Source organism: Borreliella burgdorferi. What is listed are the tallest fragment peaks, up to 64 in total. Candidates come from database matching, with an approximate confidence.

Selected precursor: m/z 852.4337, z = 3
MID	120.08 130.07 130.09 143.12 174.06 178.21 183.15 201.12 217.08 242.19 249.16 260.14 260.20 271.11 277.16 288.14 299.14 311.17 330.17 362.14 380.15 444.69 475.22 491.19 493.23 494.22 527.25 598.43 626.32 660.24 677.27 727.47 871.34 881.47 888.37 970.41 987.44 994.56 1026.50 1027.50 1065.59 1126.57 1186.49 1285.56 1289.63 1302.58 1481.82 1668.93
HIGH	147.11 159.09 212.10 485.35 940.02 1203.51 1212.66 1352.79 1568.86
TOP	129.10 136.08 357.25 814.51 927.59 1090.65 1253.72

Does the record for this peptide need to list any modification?
Yes. Modification entry: oxidation on W1 and oxidation on W4.

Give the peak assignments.
* 129.10 = y1-18
* 130.09 = y1-17
* 136.08 = immonium Y
* 147.11 = y1
* 159.09 = immonium W
* 201.12 = int(LS)
* 212.10 = int(NP)
* 217.08 = int(SE)
* 242.19 = y2-18
* 249.16 = int(YL-28)
* 260.20 = y2
* 277.16 = int(YL)
* 311.17 = int(PNV)
* 330.17 = int(LSE)
* 357.25 = y3
* 485.35 = y4
* 493.23 = int(YLSE)
* 527.25 = int(YYLS)
* 598.43 = y5
* 626.32 = int(PNVSEV)
* 660.24 = b5-17
* 677.27 = b5
* 727.47 = y6
* 814.51 = y7
* 871.34 = b7-17
* 888.37 = b7
* 927.59 = y8
* 940.02 = y16^2
* 970.41 = b8-17
* 987.44 = b8
* 1090.65 = y9
* 1186.49 = b10-17
* 1203.51 = b10
* 1253.72 = y10
* 1285.56 = b11-17
* 1302.58 = b11
* 1352.79 = y11
* 1481.82 = y12
* 1568.86 = y13

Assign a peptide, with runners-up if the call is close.
1) W[Oxidation]TGW[Oxidation]NPNVSEVYYLSELKPIK | 0.99

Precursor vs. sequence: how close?
The calculated m/z comes out at 852.4321, for an error of +1.9 ppm.

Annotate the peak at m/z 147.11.
Identity of m/z 147.11: y1 - the last residue (K), charge 1+.

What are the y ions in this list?
y1, y2, y3, y4, y5, y6, y7, y8, y9, y10, y11, y12, y13 and y16.